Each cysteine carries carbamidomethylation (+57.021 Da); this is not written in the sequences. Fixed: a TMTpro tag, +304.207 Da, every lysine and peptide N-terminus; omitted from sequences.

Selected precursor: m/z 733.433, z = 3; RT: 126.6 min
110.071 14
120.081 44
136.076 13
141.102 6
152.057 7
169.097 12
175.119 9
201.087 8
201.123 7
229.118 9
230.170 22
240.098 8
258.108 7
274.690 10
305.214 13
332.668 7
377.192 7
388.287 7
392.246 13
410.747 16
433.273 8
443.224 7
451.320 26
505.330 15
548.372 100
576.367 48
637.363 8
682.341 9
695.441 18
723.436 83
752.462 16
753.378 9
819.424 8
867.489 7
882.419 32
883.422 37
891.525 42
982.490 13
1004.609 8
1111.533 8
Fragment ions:
immonium F	120.08
int PA-CO	141.10
int PA	169.10
y2++	274.69
whole tag	305.21
b1+	392.25
y5++	433.27
y1+	451.32
b2+	505.33
y2+	548.37
b3+	576.37
y3+	695.44
b4+	723.44
y4+	752.46
b6+	891.53
b7+	1004.61
Top hit: SIAFPAIGTGNLGFPK (99%)
Modifications: only the fixed ones | Molecular formula: C91[13C]14H166N20[15N]4O26 | Intensity explained: 62% | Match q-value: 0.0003 | Protein match: Protein mono-ADP-ribosyltransferase PARP14 (PARP14, Q460N5) | Location: 1126-1141 | Protein's organism: Homo sapiens | Neutral mass: 2197.277 Da

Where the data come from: Taxon: Homo sapiens. Digestion of the proteins employed trypsin. These are HCD spectra acquired on Orbitrap Exploris 480.